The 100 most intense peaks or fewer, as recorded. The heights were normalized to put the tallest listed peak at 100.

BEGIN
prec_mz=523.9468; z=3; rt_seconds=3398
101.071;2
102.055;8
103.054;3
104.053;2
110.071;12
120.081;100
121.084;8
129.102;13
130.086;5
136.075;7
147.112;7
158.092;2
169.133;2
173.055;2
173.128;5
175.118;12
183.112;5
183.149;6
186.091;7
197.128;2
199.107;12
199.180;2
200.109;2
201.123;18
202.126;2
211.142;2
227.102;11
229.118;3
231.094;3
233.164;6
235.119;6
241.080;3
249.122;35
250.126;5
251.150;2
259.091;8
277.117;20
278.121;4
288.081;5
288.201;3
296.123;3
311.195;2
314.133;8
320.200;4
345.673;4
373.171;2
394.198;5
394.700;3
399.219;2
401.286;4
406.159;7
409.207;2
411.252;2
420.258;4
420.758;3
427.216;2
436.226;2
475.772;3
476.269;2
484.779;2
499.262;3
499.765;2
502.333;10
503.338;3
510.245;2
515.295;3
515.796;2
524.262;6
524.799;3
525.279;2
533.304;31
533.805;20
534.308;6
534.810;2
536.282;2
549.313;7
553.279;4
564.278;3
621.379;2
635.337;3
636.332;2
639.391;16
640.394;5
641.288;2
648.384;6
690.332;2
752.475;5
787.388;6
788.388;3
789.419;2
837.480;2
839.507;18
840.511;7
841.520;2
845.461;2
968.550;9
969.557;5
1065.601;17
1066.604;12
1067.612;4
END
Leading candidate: FEEVPESLHTIIR
Est. probability: 99%
Other contenders: nothing close
Mods: none
Share of listed intensity explained: 76%
Cleavages seen: 11 of 12
Protein match: tRNA (cytosine(34)-C(5))-methyltransferase (Nsun2, Q9W4M9)
Protein positions: 380-392
Peak identities: 102.06 = E immonium; 110.07 = H immonium; 120.08 = F immonium; 121.08 = F immonium isotope; 158.09 = y1-NH3; 169.13 = int(VP-CO); 173.13 = int(SL-CO); 175.12 = y1; 183.11 = int(SL-H2O); 197.13 = int(VP); 199.11 = int(PE-CO); 200.11 = int(PE-CO) isotope; 201.12 = int(SL); 202.13 = int(SL) isotope; 227.10 = int(PE); 229.12 = int(EV); 231.09 = int(EE-CO); 241.08 = int(EE-H2O); 249.12 = a2; 250.13 = a2 isotope; 251.15 = int(LH); 259.09 = int(EE); 277.12 = b2; 278.12 = b2 isotope; 288.20 = y2; 296.12 = int(PES-H2O); 311.20 = y5-H2O^2; 314.13 = int(PES); 320.20 = y5^2; 401.29 = y3; 406.16 = b3; 411.25 = y7-H2O^2; 420.26 = y7^2; 420.76 = y7^2 isotope; 427.22 = int(PESL); 475.77 = y8-H2O^2; 476.27 = y8-H2O^2 isotope; 484.78 = y8^2; 502.33 = y4; 503.34 = y4 isotope; 533.30 = y9^2; 533.81 = y9^2 isotope; 534.31 = y9^2 2nd isotope; 534.81 = y9^2 3rd isotope; 564.28 = int(PESLH); 621.38 = y5-H2O; 639.39 = y5; 640.39 = y5 isotope; 752.48 = y6; 839.51 = y7; 840.51 = y7 isotope; 841.52 = y7 2nd isotope; 968.55 = y8; 969.56 = y8 isotope; 1065.60 = y9; 1066.60 = y9 isotope; 1067.61 = y9 2nd isotope

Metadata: Sample species: Drosophila melanogaster. Protein cleavage by trypsin. Data were collected with HCD fragmentation on Q Exactive.